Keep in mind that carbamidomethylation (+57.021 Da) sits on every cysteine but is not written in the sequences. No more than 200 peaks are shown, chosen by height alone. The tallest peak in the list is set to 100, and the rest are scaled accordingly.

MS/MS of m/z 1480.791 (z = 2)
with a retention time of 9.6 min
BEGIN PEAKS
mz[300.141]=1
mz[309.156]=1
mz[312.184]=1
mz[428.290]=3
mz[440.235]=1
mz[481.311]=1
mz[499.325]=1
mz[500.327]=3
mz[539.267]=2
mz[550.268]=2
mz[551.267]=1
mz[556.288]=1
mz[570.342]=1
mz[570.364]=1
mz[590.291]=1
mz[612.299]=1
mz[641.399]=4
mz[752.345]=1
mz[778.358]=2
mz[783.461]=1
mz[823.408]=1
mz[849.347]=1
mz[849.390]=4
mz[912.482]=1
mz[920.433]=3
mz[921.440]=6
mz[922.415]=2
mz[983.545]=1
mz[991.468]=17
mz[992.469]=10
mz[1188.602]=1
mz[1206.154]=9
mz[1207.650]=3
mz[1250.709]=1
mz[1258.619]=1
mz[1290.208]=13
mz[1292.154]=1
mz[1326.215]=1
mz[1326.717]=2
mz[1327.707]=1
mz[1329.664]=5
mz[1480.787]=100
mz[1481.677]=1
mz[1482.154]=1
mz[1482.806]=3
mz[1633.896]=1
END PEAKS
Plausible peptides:
#1 FYAPAPMAAAPAAAPVAAAAPVAEAAAAAPALK: 90%
Modified residues: none; Chemical formula: C137H214N34O37S; Theoretical neutral mass: 2959.5630 Da; Matched intensity: 79%; Bond coverage: 13 of 32; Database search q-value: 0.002; Protein: Biotin carboxyl carrier protein of acetyl-CoA carboxylase (ID616_03215, A0ABD7BEA7); Protein's organism: Pseudomonas putida; Neutral mass: 2959.567 Da; Cleavage: one end was not made by the enzyme; Residues whose order the peaks leave open: F1-A3, P4-A5, P6-M7, P11-A19, A20-V22, A23-E24, P30-K33
Fragment ions: [(428.290, "y4"), (499.325, "y5"), (570.364, "y6"), (641.399, "y7"), (783.461, "y9"), (983.545, "y11"), (1250.709, "y14"), (1206.154, "y28++"), (1290.208, "y30++"), (550.268, "b5"), (778.358, "b7"), (849.390, "b8"), (920.433, "b9"), (991.468, "b10"), (1480.787, "p++"), (539.267, "int(PAPMAA)"), (551.267, "b5 13C"), (992.469, "b10 13C")]

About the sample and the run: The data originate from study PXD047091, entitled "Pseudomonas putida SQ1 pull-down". The sample is from Pseudomonas putida. The digest was prepared with trypsin. Source instrument: Bruker Daltonics timsTOF series.